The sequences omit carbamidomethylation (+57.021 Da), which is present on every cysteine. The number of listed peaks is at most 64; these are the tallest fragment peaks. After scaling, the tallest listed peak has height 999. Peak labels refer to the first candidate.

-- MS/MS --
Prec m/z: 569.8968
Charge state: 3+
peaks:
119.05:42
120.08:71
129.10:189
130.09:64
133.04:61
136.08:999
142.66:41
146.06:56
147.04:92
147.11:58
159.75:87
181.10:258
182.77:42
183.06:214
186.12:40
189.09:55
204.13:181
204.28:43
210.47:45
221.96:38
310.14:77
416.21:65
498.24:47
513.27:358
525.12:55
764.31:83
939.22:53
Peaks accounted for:
147.11 y_1
204.13 y_2
416.21 y_4
513.27 y_5
129.10 y_1-H2O
130.09 y_1-NH3
186.12 y_2-H2O
764.31 y_13-NH3^2
310.14 int. PPD
133.04 imm(C(cam))
136.08 imm(Y)
Hits:
1. YQSCHTEECPPDGK (prob. 90%)
Mods: only the fixed ones | Elemental formula: C69H102N20O27S2 | Intensity explained: 64% | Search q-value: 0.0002 | Protein: A disintegrin and metalloproteinase with thrombospondin motifs 8 (ADAMTS8, Q9UP79) | Protein positions: 572-585 | Organism: Homo sapiens

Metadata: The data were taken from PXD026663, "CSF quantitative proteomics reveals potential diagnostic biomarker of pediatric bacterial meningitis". Origin (species): Homo sapiens. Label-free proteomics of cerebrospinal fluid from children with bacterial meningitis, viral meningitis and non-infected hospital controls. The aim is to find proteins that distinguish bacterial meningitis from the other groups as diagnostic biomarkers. Sample conditions: material: cerebrospinal fluid. Proteins were digested with trypsin. Measured on Q Exactive. Fragments with a clear isotope pattern were recalculated as singly charged ions.